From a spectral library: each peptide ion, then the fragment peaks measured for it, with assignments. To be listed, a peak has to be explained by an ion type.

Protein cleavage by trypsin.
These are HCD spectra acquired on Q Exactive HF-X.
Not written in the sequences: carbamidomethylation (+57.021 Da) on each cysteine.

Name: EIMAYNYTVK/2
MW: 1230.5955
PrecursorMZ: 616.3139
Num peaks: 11
104.055 41 immonium M
129.104 27 y1-18
136.078 24 immonium Y
147.115 22 y1
215.142 100 a2
243.137 35 b2
356.168 24 b3-18
624.346 17 y5
787.409 33 y6
858.448 39 y7
989.489 34 y8
Match probability: 99%

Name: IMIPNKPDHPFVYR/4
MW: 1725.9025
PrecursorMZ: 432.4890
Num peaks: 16
104.055 18 immonium M
110.073 13 immonium H
120.083 23 immonium F
175.122 39 y1
217.140 100 a2
245.135 27 b2
341.195 33 y5(2+)
437.258 13 y3
457.245 36 y11(3+)
515.767 15 y8(2+)
579.814 15 y9(2+)
584.328 16 y4
681.382 29 y5
685.365 31 y11(2+)
818.440 14 y6
1030.527 23 y8
Match probability: 99%

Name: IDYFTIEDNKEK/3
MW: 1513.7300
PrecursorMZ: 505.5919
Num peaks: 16
120.083 100 immonium F
129.104 17 y1-18
130.088 9 y1-17
136.078 39 immonium Y
147.115 17 y1
201.126 21 a2
229.121 16 b2
251.106 32 internal DY-28
279.102 19 internal DY
562.293 14 y9(2+)
633.329 12 y5
701.337 9 y11(2+)
762.375 31 y6
875.461 19 y7
976.508 31 y8
1123.579 9 y9
Match probability: 99%

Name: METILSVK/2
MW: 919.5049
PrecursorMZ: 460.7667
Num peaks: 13
104.055 94 immonium M
129.104 41 y1-18
130.088 23 y1-17
147.115 59 y1
215.141 14 y4-17(2+)
233.098 100 a2
261.093 52 b2
333.218 36 y3
446.303 34 y4
559.392 19 y5
660.439 81 y6
771.475 18 y7-18
789.484 45 y7
Match probability: 99%